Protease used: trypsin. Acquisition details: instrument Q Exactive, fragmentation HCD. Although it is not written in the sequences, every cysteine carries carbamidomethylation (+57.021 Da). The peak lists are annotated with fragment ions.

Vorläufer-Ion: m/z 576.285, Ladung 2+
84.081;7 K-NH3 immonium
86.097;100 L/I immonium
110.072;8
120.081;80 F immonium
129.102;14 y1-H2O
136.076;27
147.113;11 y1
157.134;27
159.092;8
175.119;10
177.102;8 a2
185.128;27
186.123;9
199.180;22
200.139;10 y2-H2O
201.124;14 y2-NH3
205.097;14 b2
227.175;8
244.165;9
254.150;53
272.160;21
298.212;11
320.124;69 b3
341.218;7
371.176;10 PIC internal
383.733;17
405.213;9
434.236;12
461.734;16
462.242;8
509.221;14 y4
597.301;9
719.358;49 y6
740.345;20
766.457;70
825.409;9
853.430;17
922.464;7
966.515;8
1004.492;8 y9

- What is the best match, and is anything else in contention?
  1. FGDLPICMAK (99%)

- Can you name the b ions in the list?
  b2 and b3.

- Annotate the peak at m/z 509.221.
  The peak at m/z 509.221 is the ion y4, which here means the last 4 residues (CMAK), charge 1+.

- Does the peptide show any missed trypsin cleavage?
  No, none.

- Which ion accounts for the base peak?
  The peak at m/z 86.097 belongs to L/I immonium, i.e. the immonium ion of leucine or isoleucine.